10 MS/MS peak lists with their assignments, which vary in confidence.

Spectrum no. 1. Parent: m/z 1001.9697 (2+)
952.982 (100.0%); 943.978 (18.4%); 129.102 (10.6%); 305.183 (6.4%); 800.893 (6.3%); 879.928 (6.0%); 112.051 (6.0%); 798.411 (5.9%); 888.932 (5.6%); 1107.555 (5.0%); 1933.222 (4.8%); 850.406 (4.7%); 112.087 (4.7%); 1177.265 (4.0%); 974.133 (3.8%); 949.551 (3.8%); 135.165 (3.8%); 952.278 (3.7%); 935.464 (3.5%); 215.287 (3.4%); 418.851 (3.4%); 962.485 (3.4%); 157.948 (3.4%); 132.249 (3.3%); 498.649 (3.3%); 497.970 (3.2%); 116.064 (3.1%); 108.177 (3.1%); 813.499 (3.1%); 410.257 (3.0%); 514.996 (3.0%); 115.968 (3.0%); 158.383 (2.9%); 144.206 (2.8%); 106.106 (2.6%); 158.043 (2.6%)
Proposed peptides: none found

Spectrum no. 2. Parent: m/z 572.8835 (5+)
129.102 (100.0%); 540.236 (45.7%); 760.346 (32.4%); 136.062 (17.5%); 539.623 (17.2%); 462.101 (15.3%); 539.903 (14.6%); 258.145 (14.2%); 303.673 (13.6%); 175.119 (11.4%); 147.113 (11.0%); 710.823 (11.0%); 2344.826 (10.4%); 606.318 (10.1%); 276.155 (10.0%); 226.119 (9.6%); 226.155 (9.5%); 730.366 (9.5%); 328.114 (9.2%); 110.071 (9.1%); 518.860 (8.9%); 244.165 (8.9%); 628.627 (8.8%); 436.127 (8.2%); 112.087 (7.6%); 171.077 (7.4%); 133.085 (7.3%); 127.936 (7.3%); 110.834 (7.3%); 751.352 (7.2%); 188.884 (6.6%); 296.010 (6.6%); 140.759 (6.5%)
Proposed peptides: no confident match

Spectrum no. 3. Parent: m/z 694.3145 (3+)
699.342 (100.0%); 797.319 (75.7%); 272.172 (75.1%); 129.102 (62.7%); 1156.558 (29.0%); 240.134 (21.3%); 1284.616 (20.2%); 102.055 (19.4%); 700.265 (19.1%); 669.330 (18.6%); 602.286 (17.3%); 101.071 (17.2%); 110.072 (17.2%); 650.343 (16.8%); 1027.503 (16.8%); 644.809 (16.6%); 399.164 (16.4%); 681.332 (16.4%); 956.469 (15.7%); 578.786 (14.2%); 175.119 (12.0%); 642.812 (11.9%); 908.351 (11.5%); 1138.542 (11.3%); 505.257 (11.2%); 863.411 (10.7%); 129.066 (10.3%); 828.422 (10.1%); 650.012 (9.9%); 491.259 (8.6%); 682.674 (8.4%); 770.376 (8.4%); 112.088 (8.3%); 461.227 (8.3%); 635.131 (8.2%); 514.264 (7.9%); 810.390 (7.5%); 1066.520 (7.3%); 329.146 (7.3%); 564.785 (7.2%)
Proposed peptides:
1) EKADREVQAEQPSSSS[+79.9663]PR (confidence 80%)
2) EKADREVQAEQPSSS[+79.9663]SPR (confidence 10%)
3) EKADREVQAEQPSS[+79.9663]SSPR (confidence 5%)
The doubt is over which residue is modified.
From protein: RNA-binding motif protein, X-linked 2 (RBMX2, Q9Y388)
Peak annotations, assuming the first:
* 175.12 = y1 +R
* 272.17 = y2 +P
* 700.27 = y6
* 797.32 = y7 +P
* 399.16 = y7^2
* 828.42 = b7
* 514.26 = b9^2 +QA
* 1156.56 = b10 +E
* 578.79 = b10^2
* 1284.62 = b11 +Q
* 642.81 = b11^2
* 602.29 = y6-H3PO4
* 699.34 = y7-H3PO4
* 908.35 = y8-NH3
* 770.38 = y14-H3PO4^2
* 863.41 = y16-H3PO4^2
* 240.13 = b2-H2O
* 505.26 = b9-H2O^2
* 1138.54 = b10-H2O
* 102.06 = a1
* 329.15 = internal QAE
* 101.07 = imm. Q
* 112.09 = imm. R-NH3

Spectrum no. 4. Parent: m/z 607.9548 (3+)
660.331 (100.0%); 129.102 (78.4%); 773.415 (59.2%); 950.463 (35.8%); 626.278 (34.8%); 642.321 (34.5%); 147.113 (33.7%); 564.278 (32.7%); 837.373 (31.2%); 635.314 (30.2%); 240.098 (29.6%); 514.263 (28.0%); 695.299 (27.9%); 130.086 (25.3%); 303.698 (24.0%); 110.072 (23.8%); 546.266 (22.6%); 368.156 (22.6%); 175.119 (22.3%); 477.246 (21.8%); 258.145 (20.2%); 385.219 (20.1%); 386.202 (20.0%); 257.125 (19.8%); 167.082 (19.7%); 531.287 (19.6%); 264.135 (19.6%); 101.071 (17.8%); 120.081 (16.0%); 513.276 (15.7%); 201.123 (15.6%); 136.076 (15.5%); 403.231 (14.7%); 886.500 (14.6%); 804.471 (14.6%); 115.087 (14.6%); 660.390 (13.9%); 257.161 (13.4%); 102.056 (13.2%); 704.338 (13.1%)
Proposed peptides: none found

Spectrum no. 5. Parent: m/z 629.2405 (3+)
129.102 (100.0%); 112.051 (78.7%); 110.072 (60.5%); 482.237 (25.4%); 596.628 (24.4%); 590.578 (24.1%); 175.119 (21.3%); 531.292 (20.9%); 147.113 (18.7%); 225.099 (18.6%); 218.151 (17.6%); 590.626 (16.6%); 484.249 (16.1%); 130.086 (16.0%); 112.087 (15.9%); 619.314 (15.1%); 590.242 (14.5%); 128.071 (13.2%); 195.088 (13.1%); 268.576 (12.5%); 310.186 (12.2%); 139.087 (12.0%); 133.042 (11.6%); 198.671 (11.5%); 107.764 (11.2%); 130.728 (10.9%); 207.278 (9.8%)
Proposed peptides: no confident match

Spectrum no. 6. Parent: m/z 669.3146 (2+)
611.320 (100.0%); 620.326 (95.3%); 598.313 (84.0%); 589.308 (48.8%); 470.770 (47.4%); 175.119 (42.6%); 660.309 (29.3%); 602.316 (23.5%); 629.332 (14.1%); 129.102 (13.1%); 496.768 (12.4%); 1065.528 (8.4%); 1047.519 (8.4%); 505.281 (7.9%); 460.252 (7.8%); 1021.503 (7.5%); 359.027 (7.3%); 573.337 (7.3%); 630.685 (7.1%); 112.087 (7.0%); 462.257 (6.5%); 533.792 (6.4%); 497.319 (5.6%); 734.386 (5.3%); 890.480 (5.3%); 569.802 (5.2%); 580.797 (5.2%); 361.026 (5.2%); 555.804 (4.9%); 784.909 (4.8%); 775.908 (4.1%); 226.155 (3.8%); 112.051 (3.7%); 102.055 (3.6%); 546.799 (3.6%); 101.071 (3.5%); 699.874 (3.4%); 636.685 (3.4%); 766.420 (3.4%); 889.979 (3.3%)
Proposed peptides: not identified

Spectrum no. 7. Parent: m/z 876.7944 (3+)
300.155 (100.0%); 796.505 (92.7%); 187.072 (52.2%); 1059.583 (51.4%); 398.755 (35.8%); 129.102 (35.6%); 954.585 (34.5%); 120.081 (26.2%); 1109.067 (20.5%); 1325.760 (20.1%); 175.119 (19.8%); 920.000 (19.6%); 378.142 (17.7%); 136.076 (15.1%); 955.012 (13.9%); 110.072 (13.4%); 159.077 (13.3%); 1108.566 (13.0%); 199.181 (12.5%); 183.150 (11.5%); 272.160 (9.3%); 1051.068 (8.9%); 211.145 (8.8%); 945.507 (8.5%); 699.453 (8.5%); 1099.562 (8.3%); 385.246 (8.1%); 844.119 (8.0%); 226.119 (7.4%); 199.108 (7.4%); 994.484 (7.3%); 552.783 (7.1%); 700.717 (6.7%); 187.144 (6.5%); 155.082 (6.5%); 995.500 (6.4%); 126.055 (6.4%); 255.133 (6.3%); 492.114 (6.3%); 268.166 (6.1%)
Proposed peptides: no peptide assigned

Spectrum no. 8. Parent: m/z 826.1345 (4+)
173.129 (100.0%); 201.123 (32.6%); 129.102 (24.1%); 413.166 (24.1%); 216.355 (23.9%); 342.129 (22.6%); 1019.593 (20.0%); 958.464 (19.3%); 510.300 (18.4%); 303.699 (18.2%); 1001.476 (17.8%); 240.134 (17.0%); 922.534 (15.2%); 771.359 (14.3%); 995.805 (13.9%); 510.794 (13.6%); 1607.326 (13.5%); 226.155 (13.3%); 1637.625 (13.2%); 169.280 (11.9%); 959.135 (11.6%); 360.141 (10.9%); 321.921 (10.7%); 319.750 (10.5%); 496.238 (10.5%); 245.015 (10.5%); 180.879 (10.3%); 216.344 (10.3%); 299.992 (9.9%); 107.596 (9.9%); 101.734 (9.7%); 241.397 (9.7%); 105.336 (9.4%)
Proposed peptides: not identified

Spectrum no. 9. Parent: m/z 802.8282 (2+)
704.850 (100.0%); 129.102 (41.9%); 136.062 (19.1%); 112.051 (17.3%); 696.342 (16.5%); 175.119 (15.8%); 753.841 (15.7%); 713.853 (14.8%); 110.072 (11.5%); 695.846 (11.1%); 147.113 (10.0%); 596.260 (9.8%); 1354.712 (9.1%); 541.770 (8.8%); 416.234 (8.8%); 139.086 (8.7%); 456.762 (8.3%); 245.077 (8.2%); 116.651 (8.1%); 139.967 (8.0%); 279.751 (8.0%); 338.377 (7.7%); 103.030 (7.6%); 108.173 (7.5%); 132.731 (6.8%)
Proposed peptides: no reliable match

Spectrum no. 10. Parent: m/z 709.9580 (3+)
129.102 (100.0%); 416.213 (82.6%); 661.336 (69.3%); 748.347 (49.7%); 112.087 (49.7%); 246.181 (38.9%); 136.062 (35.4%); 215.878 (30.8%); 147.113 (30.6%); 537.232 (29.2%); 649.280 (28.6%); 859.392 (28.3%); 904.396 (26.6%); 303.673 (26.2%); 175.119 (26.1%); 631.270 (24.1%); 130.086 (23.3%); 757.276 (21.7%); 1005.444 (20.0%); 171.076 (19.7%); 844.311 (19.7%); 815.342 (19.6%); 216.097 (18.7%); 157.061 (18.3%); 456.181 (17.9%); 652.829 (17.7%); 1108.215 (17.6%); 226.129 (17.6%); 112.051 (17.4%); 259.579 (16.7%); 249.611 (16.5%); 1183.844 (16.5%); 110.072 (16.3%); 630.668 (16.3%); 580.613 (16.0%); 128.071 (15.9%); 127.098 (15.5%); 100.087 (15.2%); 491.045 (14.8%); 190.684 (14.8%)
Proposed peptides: unknown

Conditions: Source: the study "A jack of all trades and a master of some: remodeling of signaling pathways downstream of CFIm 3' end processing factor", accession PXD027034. The sample analysed here came from Homo sapiens. Instrument used: Q Exactive HF.